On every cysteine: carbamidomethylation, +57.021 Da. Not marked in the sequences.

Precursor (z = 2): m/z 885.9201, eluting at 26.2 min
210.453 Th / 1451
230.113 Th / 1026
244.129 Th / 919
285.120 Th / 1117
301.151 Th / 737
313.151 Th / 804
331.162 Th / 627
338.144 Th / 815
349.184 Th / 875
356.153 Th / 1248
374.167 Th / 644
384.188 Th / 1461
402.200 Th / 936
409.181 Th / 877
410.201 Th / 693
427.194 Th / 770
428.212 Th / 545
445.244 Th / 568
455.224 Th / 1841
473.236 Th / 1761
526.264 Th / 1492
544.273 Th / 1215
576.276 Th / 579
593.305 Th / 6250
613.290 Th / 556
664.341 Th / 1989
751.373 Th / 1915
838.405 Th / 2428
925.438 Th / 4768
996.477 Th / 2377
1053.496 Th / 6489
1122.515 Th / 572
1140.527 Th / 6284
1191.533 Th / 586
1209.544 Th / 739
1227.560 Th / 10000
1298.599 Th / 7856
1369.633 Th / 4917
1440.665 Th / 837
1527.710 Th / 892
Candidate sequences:
1. SGVSAAASSGASSSAPFSSR, probability 99%
PTMs: none; Calculated monoisotopic mass: 1769.8180 Da; Error: +4.3 ppm; Matched intensity: 89%; Bond coverage: 14 of 19; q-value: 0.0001; Protein: Uncharacterized protein (TGGT1_313270, S7USI3); Organism: Toxoplasma gondii
Assignments: 230.113 (int SAA) | 244.129 (b3) | 301.151 (int SAAA) | 313.151 (b4-H2O) | 331.162 (b4) | 349.184 (y3) | 384.188 (b5-H2O) | 402.200 (b5) | 445.244 (a6) | 455.224 (b6-H2O) | 473.236 (b6) | 526.264 (b7-H2O) | 544.273 (b7) | 576.276 (y5-NH3) | 593.305 (y5) | 613.290 (b8-H2O) | 664.341 (y6) | 751.373 (y7) | 838.405 (y8) | 925.438 (y9) | 996.477 (y10) | 1053.496 (y11) | 1122.515 (y12-H2O) | 1140.527 (y12) | 1209.544 (y13-H2O) | 1227.560 (y13) | 1298.599 (y14) | 1369.633 (y15) | 1440.665 (y16) | 1527.710 (y17)

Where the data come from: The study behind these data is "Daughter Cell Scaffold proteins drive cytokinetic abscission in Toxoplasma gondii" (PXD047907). Material from Toxoplasma gondii GT1 was analysed. Conditions of this sample: material: tachyzoites. Peptides were generated by digestion with trypsin. What were the spectra measured on? Q Exactive.